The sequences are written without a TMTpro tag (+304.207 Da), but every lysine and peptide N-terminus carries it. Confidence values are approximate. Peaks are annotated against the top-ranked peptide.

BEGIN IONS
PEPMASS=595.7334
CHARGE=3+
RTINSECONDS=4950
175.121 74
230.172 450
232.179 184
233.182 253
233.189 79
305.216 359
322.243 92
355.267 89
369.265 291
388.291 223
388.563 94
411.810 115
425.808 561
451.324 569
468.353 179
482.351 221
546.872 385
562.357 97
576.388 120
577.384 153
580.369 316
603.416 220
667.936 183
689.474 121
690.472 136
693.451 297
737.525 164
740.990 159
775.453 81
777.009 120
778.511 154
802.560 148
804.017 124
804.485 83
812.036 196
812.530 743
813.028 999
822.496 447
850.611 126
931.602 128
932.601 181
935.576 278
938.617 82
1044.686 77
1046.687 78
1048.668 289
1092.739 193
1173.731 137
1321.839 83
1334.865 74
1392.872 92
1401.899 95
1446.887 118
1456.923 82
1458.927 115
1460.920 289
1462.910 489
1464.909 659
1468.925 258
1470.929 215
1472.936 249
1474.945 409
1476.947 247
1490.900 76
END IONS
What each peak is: 451.324 [y1], 425.808 [b2 2+], 822.496 [y4], 546.872 [b4 2+], 305.216 [intact tag], 580.369 [y2], 693.451 [y3], 369.265 [b1 2+], 1048.668 [y6], 935.576 [y5], 482.351 [b3 2+], 603.416 [b5 2+], 1092.739 [b4], 667.936 [b6 2+], 737.525 [b1], 850.611 [b2], 562.357 [y2-H2O], 804.485 [y4-H2O], 1334.865 [b6]
Candidate: KIIELEK - 0.50; KLLELEK - 0.50
The I/L forms fit the peaks equally well.
Observed mass: 1784.178 Da

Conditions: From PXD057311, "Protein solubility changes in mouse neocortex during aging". The sample is from Mus musculus. Experimental condition: run type: fraction series; material: neocortex; fraction: basic pH fraction 20. Cleavage enzyme: trypsin. MS2 spectra: HCD, acquired on Orbitrap Exploris 480.